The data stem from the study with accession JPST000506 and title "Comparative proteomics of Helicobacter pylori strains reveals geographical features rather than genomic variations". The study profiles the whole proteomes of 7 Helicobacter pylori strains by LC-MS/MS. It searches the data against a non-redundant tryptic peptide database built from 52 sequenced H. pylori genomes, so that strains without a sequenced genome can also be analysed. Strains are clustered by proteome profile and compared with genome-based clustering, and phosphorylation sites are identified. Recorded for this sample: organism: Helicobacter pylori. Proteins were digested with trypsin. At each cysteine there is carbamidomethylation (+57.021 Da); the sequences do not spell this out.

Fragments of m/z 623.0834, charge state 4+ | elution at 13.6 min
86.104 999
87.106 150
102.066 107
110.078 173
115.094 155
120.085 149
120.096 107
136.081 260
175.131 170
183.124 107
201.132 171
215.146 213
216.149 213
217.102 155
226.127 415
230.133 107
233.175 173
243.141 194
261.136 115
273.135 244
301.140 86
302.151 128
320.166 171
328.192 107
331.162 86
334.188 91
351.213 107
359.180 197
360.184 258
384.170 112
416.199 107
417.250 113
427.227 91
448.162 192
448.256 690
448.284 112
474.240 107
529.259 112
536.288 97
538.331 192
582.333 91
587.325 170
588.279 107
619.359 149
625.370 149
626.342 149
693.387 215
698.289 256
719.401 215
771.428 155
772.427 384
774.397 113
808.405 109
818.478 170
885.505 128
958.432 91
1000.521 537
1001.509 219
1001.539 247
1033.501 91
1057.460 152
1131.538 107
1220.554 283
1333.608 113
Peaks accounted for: 448.26 y4 | 719.40 y7 +GTL | 818.48 y8 +V | 448.16 b3 +NWM(ox) | 958.43 b7 | 529.26 b8++ +V | 1220.55 b9 +Y | 273.14 a2
Leading candidate: NWM(ox)IHPYVYLIPQVGTLPGFK
Certainty: 0.90
Monoisotopic mass: 2488.2977 Da | Mass error: +2.7 ppm | Share of listed intensity explained: 17% | Bonds covered: 7 of 20 | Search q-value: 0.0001 | From protein: Outer membrane beta-barrel protein HofC (hofC, A0A0T6M6C4) | Species: Helicobacter pylori | Order not fixed by the main ion series: N1-M3, I4-Y7, L10-Q13, G15-L17, P18-K21